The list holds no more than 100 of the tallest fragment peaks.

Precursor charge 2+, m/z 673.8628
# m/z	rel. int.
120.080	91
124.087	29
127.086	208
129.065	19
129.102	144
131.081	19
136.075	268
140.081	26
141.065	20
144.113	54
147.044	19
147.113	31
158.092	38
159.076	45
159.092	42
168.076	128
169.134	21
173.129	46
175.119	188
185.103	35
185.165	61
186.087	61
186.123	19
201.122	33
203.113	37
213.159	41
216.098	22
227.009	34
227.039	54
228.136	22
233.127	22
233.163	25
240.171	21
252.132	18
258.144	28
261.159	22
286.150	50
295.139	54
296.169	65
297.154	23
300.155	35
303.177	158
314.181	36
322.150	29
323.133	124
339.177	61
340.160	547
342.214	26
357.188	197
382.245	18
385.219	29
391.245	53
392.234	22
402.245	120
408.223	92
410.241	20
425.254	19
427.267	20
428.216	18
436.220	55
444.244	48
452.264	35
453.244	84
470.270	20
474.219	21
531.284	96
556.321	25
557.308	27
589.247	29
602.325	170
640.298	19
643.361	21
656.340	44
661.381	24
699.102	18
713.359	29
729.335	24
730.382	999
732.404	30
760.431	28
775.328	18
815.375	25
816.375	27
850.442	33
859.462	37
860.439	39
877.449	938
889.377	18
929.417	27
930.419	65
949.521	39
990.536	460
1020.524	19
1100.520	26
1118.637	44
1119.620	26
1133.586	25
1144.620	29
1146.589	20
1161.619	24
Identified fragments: 175.119 -> y1 +R, 303.177 -> y2 +Q, 402.245 -> y3 +V, 531.284 -> y4 +E, 602.325 -> y5 +A, 730.382 -> y7 +GA, 877.449 -> y8 +F, 990.536 -> y9 +L, 186.087 -> b2 +QG, 357.188 -> b3 +K(carb), 470.270 -> b4 +L, 286.150 -> y2-NH3, 385.219 -> y3-NH3, 713.359 -> y7-NH3, 168.076 -> b2-H2O, 339.177 -> b3-H2O, 340.160 -> b3-NH3, 452.264 -> b4-H2O, 453.244 -> b4-NH3, 158.092 -> a2, 129.065 -> int(GA), 233.163 -> int(LF-CO), 261.159 -> int(LF), 300.155 -> int(AEV), 342.214 -> int(GK(carb)L), 428.216 -> int(AEVQ), 120.080 -> immonium F
First choice: QGK(carb)LFGAAEVQR, probability 0.90
Modified residues: carbamylation on K3
Monoisotopic mass: 1345.7102 Da
Precursor mass error: +0.6 ppm
Intensity explained: 61%
From protein: Spectrin alpha chain, non-erythrocytic 1 (SPTAN1, Q13813)

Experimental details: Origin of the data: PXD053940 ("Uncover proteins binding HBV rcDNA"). The sample comes from Homo sapiens. Sample conditions: strain: HepG2-NTCP-K7; material: cell extract; time: 5 min; extract: streptavidin bead pull-down, urea elution. Enzyme used for proteolysis: trypsin. How were the spectra acquired? On Orbitrap Exploris 480, using HCD.